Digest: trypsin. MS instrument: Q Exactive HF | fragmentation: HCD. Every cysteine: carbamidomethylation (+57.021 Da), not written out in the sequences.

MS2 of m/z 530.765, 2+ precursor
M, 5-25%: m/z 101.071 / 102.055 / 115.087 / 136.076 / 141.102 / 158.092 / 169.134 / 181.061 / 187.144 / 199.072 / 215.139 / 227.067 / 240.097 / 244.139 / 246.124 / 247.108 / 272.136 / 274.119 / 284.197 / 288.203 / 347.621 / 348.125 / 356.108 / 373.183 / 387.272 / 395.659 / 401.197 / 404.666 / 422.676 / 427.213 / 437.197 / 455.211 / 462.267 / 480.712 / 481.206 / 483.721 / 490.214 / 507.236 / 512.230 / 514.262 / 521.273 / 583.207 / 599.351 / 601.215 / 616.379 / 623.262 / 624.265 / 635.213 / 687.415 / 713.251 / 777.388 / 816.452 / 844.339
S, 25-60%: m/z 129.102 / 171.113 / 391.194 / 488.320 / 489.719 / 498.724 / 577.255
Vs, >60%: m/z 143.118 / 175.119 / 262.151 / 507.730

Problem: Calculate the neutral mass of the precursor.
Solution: Taking the proton mass 1.00728 off the m/z and then multiplying by 2 gives 1059.515 Da.

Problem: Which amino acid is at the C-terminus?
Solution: Arginine, R.

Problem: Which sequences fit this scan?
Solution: EDEAQTVLR (almost certain, 99%)

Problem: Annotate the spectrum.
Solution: {"175.119": "y1", "288.203": "y2", "387.272": "y3", "488.320": "y4", "616.379": "y5", "687.415": "y6", "816.452": "y7", "158.092": "y1-NH3", "599.351": "y5-NH3", "227.067": "b2-H2O", "356.108": "b3-H2O", "102.055": "a1", "101.071": "imm. Q"}

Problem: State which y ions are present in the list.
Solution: y1, y2, y3, y4, y5, y6 and y7.

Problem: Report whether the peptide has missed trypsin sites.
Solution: Zero missed sites.

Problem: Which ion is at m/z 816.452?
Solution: The peak at m/z 816.452 is the ion y7, which here means the last 7 residues (EAQTVLR), charge 1+.